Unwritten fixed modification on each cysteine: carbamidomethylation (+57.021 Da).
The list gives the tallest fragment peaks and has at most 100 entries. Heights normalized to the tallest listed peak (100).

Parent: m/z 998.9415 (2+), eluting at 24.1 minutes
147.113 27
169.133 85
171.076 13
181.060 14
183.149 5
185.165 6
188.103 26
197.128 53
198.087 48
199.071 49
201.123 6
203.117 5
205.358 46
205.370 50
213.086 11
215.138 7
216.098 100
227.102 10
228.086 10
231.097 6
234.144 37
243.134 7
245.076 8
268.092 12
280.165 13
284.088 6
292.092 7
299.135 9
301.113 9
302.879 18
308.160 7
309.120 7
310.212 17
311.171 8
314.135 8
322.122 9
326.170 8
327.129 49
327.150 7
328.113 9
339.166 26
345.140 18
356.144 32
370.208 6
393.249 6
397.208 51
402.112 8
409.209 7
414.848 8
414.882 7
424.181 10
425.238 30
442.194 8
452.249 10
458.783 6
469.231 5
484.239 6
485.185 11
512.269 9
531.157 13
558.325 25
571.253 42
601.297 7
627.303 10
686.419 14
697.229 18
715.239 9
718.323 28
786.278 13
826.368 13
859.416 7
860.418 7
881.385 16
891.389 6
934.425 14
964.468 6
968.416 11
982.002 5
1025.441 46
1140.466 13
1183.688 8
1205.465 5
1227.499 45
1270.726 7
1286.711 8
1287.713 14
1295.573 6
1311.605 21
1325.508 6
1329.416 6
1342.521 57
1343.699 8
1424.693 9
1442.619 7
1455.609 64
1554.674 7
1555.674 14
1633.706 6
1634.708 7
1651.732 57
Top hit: NTQ(deam)PIM(ox)DTDGSYFIYSK
Confidence in the match: 98%
Alternative assignments: -
Modified residues: deamidation on Q3 and oxidation on M6
Molecular formula: C88H129N19O32S
Monoisotopic mass: 1995.8772 Da
Precursor error: -4.4 ppm
Explained intensity: 26%
Source protein: Igh protein (Igh, Q99LC4)
Observed mass: 1995.868 Da
Stretches of unproven order: N1-T2, D7-D9, G10-I14
Marked peaks: 147.113 -> y1, 234.144 -> y2, 397.208 -> y3, 964.468 -> y8, 1295.573 -> y11, 1442.619 -> y12, 1555.674 -> y13, 891.389 -> y15^2, 216.098 -> b2, 345.140 -> b3, 442.194 -> b4, 198.087 -> b2-H2O, 199.071 -> b2-NH3, 327.129 -> b3-H2O, 328.113 -> b3-NH3, 424.181 -> b4-H2O, 188.103 -> a2

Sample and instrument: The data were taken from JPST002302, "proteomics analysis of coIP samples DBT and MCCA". Species of origin: Mus musculus. Conditions of this sample: genotype: wild type; treatment: IgG control pull-down. enzyme=trypsin. Run on Q Exactive, fragmented with HCD.